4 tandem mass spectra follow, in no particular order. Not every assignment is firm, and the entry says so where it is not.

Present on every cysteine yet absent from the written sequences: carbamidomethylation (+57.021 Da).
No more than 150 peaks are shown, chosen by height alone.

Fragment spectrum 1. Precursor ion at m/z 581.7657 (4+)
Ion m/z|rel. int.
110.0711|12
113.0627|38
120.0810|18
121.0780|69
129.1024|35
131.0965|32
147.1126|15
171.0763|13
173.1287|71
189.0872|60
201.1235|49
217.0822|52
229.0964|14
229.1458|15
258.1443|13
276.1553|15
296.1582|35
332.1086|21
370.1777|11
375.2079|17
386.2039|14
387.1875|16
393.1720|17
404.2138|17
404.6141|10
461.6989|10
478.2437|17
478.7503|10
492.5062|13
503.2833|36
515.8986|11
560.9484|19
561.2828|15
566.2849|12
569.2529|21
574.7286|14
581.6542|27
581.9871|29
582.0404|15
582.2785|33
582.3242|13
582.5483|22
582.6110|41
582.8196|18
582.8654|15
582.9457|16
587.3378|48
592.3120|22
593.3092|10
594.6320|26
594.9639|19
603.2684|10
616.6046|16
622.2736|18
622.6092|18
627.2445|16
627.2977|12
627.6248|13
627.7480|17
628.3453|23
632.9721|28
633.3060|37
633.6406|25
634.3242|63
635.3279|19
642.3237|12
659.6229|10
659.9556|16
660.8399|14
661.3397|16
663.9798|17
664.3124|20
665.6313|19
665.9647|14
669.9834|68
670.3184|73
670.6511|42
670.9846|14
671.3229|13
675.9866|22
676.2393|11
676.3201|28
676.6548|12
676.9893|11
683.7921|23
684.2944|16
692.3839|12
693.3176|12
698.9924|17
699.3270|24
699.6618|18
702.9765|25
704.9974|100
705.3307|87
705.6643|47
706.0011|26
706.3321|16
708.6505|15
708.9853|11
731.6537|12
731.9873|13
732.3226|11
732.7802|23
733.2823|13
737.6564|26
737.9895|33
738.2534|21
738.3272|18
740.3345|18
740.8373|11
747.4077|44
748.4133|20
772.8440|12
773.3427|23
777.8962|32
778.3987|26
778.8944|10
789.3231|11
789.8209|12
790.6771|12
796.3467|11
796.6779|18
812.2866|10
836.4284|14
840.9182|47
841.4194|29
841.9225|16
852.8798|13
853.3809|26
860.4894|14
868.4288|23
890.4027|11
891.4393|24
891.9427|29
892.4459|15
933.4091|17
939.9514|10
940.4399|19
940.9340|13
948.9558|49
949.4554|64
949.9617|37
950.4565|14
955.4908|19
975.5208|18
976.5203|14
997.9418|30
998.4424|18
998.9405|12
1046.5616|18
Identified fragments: {"173.1287": "a2", "949.4554": "y17-H3PO4^2 iso1", "634.3242": "y5", "201.1235": "b2", "948.9558": "y17-H3PO4^2", "840.9182": "y15-H3PO4^2", "747.4077": "y6", "949.9617": "y17-H3PO4^2 iso2", "503.2833": "y4", "129.1024": "y1-H2O", "737.9895": "y19^3 iso1", "777.8962": "y13^2", "997.9418": "y17^2", "841.4194": "y15-H3PO4^2 iso1", "891.9427": "y16-H3PO4^2 iso1", "737.6564": "y19^3", "853.3809": "y14-NH3^2 iso1", "778.3987": "y13^2 iso1", "891.4393": "y16-H3PO4^2", "732.7802": "b13^2", "683.7921": "b13-H3PO4^2", "592.3120": "y10^2", "332.1086": "int SED", "748.4133": "y6 iso1", "635.3279": "y5 iso1", "665.6313": "y17^3", "1046.5616": "y9", "740.3345": "b14-H3PO4^2", "998.4424": "y17^2 iso1", "738.3272": "y19^3 iso2", "975.5208": "y8", "404.2138": "y3", "841.9225": "y15-H3PO4^2 iso2", "684.2944": "b13-H3PO4^2 iso1", "387.1875": "y3-NH3", "661.3397": "y11^2 iso1", "892.4459": "y16-H3PO4^2 iso2", "708.6505": "y18^3", "147.1126": "y1", "276.1553": "y2", "950.4565": "y17-H3PO4^2 iso3", "976.5203": "y8 iso1", "860.4894": "y7", "660.8399": "y11^2", "665.9647": "y17^3 iso1", "386.2039": "y3-H2O", "852.8798": "y14-NH3^2", "733.2823": "b13^2 iso1", "258.1443": "y2-H2O", "110.0711": "imm(H)", "789.8209": "b14^2 iso1", "998.9405": "y17^2 iso2", "789.3231": "b14^2", "740.8373": "b14-H3PO4^2 iso1", "708.9853": "y18^3 iso1", "778.8944": "y13^2 iso2", "603.2684": "b6"}
Rank 1: LSEDTGS(+79.97)PHHHADILMVQEK (confident)
Modified residues: phosphorylation on S7 | Backbone bonds with an ion: 16 of 19 | Neutral mass: 2323.034 Da

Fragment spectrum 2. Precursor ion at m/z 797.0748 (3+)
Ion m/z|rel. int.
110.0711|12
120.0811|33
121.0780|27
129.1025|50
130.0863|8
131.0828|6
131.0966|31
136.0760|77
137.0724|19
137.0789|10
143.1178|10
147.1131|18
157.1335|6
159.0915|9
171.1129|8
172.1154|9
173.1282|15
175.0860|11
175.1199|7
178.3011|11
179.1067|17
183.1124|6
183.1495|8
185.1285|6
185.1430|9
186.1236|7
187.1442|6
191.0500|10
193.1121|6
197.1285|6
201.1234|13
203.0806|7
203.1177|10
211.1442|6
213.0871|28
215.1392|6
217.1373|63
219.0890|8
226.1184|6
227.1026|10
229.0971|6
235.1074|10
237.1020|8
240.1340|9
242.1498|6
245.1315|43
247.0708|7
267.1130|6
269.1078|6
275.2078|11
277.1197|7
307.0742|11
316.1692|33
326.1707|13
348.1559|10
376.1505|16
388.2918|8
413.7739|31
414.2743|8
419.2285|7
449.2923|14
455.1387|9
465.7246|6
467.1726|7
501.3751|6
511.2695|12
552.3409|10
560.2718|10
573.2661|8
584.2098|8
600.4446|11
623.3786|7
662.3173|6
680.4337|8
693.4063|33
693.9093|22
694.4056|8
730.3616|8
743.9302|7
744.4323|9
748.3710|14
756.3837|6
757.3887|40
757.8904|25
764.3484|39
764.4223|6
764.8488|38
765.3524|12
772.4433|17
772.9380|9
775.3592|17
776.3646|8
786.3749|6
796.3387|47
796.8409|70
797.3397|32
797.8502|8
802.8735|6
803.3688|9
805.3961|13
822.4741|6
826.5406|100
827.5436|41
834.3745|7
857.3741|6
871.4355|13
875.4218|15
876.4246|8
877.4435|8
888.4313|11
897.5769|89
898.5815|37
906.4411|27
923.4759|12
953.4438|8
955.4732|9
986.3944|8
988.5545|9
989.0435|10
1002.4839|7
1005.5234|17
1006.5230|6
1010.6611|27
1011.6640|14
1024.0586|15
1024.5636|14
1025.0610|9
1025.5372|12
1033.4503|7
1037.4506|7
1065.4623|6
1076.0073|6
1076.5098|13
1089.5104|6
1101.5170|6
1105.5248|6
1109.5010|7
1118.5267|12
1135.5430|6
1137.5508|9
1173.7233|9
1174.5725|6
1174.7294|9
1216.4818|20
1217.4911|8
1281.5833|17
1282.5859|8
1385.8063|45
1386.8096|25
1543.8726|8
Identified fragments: {"826.5406": "y7", "897.5769": "y8", "136.0760": "imm(Y)", "217.1373": "a2", "129.1025": "y1-H2O", "1385.8063": "y12", "245.1315": "b2", "827.5436": "y7 iso1", "898.5815": "y8 iso1", "693.4063": "y12^2", "316.1692": "b3", "413.7739": "y7^2", "213.0871": "int PD", "1010.6611": "y9", "906.4411": "b9-H3PO4", "1386.8096": "y12 iso1", "693.9093": "y12^2 iso1", "147.1131": "y1", "1281.5833": "b12-H3PO4", "772.4433": "y14^2", "376.1505": "int PDY", "1024.0586": "y19-H3PO4^2", "173.1282": "int TV-CO", "1024.5636": "y19-H3PO4^2 iso1", "1011.6640": "y9 iso1", "449.2923": "y8^2", "748.3710": "b7-H3PO4", "326.1707": "int PEV", "805.3961": "b8-H3PO4", "201.1234": "int TV", "1118.5267": "b11-H3PO4", "275.2078": "y2", "600.4446": "y5", "560.2718": "int PDYIA", "137.0789": "imm(Y) iso1", "227.1026": "int PE", "235.1074": "int AY", "552.3409": "int PEVLL", "1173.7233": "y10", "1174.7294": "y10 iso1", "1025.0610": "y19-H3PO4^2 iso2", "744.4323": "y13^2 iso1", "772.9380": "y14^2 iso1", "694.4056": "y12^2 iso2", "1282.5859": "b12-H3PO4 iso1", "388.2918": "y3", "130.0863": "y1-NH3", "414.2743": "y7^2 iso1", "680.4337": "int PEVLLK", "1543.8726": "y14", "743.9302": "y13^2", "764.4223": "p-H3PO4^3", "185.1285": "int LA", "501.3751": "y4", "157.1335": "int LA-CO", "183.1124": "int TV-H2O"}
Rank 1: MLAYS(+79.97)TVGTPDYIAPEVLLKK (tentative) / MLAYST(+79.97)VGTPDYIAPEVLLKK (doubtful)
Neutral mass: 2388.203 Da

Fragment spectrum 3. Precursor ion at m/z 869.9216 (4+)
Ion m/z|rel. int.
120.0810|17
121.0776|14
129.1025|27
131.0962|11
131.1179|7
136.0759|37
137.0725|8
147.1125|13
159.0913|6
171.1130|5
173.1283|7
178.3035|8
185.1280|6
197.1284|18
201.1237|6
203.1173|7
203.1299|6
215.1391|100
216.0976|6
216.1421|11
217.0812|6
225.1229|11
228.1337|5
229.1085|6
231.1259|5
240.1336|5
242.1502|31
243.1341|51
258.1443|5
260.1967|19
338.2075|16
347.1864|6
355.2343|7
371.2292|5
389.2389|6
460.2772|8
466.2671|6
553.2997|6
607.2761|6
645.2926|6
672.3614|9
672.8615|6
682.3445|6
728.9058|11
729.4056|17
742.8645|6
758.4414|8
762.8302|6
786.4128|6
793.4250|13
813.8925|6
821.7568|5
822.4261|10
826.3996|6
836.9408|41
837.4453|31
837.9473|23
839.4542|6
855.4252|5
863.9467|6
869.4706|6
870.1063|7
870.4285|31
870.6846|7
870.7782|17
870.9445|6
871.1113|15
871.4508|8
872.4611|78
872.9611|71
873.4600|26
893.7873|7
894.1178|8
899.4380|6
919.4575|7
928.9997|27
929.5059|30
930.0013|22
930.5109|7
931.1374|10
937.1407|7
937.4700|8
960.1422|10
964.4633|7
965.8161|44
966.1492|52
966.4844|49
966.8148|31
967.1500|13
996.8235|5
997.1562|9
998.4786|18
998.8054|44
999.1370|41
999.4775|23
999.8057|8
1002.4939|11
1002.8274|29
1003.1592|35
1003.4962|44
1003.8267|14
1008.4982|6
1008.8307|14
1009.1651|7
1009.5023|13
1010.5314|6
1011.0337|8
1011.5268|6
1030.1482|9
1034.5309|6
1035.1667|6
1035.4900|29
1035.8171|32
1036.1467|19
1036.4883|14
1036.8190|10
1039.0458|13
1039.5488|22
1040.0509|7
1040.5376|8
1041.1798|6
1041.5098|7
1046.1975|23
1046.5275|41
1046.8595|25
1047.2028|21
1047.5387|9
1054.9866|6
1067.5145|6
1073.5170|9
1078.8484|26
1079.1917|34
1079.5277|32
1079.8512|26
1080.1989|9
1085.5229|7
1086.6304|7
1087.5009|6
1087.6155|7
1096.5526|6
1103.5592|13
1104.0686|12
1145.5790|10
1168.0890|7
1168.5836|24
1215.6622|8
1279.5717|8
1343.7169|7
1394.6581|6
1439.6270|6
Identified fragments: {"215.1391": "a2", "872.4611": "y16^2", "872.9611": "y16^2 iso1", "243.1341": "b2", "998.8054": "y26^3 iso1", "836.9408": "y15^2", "999.1370": "y26^3 iso2", "136.0759": "imm(Y)", "1079.1917": "y28^3 iso1", "1079.5277": "y28^3 iso2", "837.4453": "y15^2 iso1", "242.1502": "int LQ", "929.5059": "y17^2 iso1", "928.9997": "y17^2", "129.1025": "y1-H2O", "873.4600": "y16^2 iso2", "1079.8512": "y28^3 iso3", "1078.8484": "y28^3", "999.4775": "y26^3 iso3", "837.9473": "y15^2 iso2", "1039.5488": "y19^2 iso1", "930.0013": "y17^2 iso2", "260.1967": "y2", "998.4786": "y26^3", "120.0810": "imm(F)", "729.4056": "y13^2 iso1", "338.2075": "b3-H2O", "793.4250": "y14^2", "1039.0458": "y19^2", "147.1125": "y1", "1103.5592": "y20^2", "1104.0686": "y20^2 iso1", "216.1421": "a2 iso1", "225.1229": "b2-H2O", "728.9058": "y13^2", "672.3614": "y12^2", "1030.1482": "b27^3", "1040.5376": "y19^2 iso3", "1215.6622": "y11", "1011.0337": "y18^2 iso1", "460.2772": "y4", "758.4414": "y7", "1040.0509": "y19^2 iso2", "1168.0890": "y21^2", "1343.7169": "y12", "1086.6304": "y10", "930.5109": "y17^2 iso3", "1087.6155": "y10 iso1", "355.2343": "int ILQ", "466.2671": "b4-H2O", "217.0812": "int SE", "1011.5268": "y18^2 iso2", "682.3445": "b6-H2O", "185.1280": "int LA", "1439.6270": "b12-H2O", "1010.5314": "y18^2", "216.0976": "int QS", "553.2997": "b5-H2O", "389.2389": "y3", "672.8615": "y12^2 iso1", "863.9467": "y16-NH3^2", "258.1443": "int KE", "821.7568": "y22^3", "371.2292": "y3-H2O", "240.1336": "int KE-H2O"}
Rank 1: EILQSES(+79.97)FKEEGYLASELQEAEKNALAELK (tentative) / EILQS(+79.97)ESFKEEGYLASELQEAEKNALAELK (tentative)
Neutral mass: 3475.657 Da

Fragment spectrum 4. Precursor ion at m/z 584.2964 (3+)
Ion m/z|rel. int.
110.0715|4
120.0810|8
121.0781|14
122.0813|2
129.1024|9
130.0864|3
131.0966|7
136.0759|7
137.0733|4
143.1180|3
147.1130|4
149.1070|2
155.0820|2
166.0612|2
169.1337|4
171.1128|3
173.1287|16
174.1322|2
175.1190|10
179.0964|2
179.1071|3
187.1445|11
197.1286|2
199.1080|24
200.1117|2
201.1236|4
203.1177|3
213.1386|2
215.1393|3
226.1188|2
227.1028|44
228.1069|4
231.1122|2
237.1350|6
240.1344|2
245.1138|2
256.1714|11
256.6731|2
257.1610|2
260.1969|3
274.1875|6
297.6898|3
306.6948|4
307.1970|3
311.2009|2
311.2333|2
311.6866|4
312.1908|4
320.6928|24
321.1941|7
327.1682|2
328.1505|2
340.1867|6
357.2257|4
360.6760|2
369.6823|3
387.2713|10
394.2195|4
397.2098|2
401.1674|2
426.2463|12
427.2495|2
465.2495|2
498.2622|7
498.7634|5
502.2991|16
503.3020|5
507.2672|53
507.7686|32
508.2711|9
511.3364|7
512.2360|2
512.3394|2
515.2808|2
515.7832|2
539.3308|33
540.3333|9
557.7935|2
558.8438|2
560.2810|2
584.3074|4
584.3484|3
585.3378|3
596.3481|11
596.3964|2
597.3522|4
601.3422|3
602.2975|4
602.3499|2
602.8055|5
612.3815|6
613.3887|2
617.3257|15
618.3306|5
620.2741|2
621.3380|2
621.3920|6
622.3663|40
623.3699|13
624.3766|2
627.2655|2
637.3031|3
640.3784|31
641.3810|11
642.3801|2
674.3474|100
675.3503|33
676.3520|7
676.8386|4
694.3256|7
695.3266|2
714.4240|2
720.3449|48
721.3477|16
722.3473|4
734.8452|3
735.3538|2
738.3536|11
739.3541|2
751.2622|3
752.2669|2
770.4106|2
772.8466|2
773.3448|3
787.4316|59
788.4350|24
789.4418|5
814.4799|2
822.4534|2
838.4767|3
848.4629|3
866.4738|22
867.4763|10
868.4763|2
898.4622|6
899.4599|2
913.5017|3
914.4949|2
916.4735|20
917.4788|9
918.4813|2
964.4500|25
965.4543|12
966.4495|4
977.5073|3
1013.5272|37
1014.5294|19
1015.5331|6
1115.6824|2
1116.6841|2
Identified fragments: {"674.3474": "y6", "787.4316": "y7", "507.2672": "y9^2", "720.3449": "b6-H2O", "227.1028": "int PE", "1013.5272": "y9", "675.3503": "y6 iso1", "539.3308": "b5-H3PO4", "507.7686": "y9^2 iso1", "640.3784": "b6-H3PO4", "964.4500": "b8", "199.1080": "int TP", "320.6928": "b6-H3PO4^2", "788.4350": "y7 iso1", "866.4738": "b8-H3PO4", "916.4735": "y8", "1014.5294": "y9 iso1", "721.3477": "b6-H2O iso1", "173.1287": "int SI-CO", "502.2991": "y4", "617.3257": "y5", "426.2463": "b4-H3PO4", "965.4543": "b8 iso1", "738.3536": "b6", "187.1445": "int IT-CO", "641.3810": "b6-H3PO4 iso1", "387.2713": "y3", "175.1190": "y1", "867.4763": "b8-H3PO4 iso1", "917.4788": "y8 iso1", "540.3333": "b5-H3PO4 iso1", "508.2711": "y9^2 iso2", "676.3520": "y6 iso2", "498.2622": "y9-H2O^2", "321.1941": "b6-H3PO4^2 iso1", "1015.5331": "y9 iso2", "340.1867": "int PEI", "898.4622": "y8-H2O", "274.1875": "y2", "618.3306": "y5 iso1", "498.7634": "y9-H2O^2 iso1", "789.4418": "y7 iso2", "503.3020": "y4 iso1", "394.2195": "y7^2", "228.1069": "int PE iso1", "201.1236": "int SI", "722.3473": "b6-H2O iso2", "357.2257": "b3", "312.1908": "int ITP", "966.4495": "b8 iso2", "215.1393": "int IT", "369.6823": "b6^2", "143.1180": "int IG-CO", "637.3031": "b5", "171.1128": "int IG", "257.1610": "y2-NH3", "328.1505": "int TPE", "868.4763": "b8-H3PO4 iso2", "512.2360": "int PEIGD", "899.4599": "y8-H2O iso1", "360.6760": "b6-H2O^2", "401.1674": "int IGDD", "197.1286": "int IT-H2O", "174.1322": "int SI-CO iso1", "770.4106": "y7-NH3", "427.2495": "b4-H3PO4 iso1", "918.4813": "y8 iso2", "397.2098": "int PEIG", "627.2655": "int PEIGDD", "739.3541": "b6 iso1", "200.1117": "int TP iso1", "557.7935": "y10^2", "642.3801": "b6-H3PO4 iso2"}
Rank 1: RSIS(+79.97)ITPEIGDDIVR (fairly confident) / RS(+79.97)ISITPEIGDDIVR (doubtful)
Modified residues: phosphorylation on S4 | Backbone bonds with an ion: 11 of 14 | Neutral mass: 1749.867 Da

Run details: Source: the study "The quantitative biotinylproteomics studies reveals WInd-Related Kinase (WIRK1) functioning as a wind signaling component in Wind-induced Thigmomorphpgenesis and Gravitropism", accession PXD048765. The sample was prepared from Arabidopsis thaliana. Arabidopsis transgenic plants expressing TurboID alone or fused to MKK1 or MKK2 were grown with biotin and estradiol, given a short wind treatment, and analysed by proximity-labeling biotinylproteomics with 15N/14N metabolic labeling. The aim was to find proteins near MKK1 and MKK2 in wind force signaling. Instrument | Orbitrap Fusion Lumos.